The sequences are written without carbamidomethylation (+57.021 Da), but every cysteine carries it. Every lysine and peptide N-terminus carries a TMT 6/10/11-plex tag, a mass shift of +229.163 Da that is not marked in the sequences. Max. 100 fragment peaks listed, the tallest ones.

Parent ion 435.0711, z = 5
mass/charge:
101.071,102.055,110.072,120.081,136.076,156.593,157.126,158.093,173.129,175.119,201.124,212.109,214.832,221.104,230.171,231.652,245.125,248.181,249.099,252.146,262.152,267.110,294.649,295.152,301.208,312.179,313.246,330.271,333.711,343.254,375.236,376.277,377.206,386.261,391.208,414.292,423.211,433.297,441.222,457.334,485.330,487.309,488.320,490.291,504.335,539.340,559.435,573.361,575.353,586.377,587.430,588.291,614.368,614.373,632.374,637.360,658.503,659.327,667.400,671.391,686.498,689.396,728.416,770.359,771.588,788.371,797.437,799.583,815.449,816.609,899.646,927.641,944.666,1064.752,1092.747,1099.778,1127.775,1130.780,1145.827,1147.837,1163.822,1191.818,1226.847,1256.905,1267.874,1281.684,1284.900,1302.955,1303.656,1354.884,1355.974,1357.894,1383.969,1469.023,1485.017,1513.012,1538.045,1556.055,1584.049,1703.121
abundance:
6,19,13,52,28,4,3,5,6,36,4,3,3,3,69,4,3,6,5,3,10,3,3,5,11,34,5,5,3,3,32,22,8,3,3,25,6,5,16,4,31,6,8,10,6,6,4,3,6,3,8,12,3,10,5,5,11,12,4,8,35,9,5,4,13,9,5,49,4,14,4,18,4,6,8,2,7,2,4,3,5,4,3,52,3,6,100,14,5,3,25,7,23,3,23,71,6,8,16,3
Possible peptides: {"KVIQKVEAFEHR": "secure"}
Molecular formula: C91[13C]12H170N23[15N]3O24 | Error: -0.2 ppm | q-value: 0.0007 | Organism: Homo sapiens | Precursor neutral mass: 2170.319 Da | Order taken from the database: none
Marked peaks: 1284.900 b5 | 1513.012 b7 | 230.171 tag ion | 1256.905 a5 | 120.081 Imm-F | 799.583 b3 | 175.119 y1 | 686.498 b2 | 312.179 y2 | 1355.974 a6 | 1485.017 a7 | 1383.969 b6 | 102.055 Imm-E | 927.641 b4 | 441.222 y3 | 1584.049 b8 | 110.072 Imm-H | 771.588 a3 | 588.291 y4 | 659.327 y5 | 658.503 a2 | 788.371 y6 | 1556.055 a8 | 587.430 b1 | 101.071 Imm-Q | 423.211 y3-H2O | 158.093 y1-NH3 | 295.152 y2-NH3 | 249.099 int. EH-H2O | 770.359 y6-H2O | 559.435 a1 | 899.646 a4 | 156.593 y2^2 | 457.334 int. KV | 586.377 int. KVE | 267.110 int. EH | 212.109 y3-H2O^2 | 1267.874 b5-NH3 | 294.649 y4^2

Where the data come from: Source organism: Homo sapiens. Peptides were generated by digestion with trypsin. Tandem mass spectra were obtained on Q Exactive HF-X. Note that fragments of known charge are reported as if singly charged.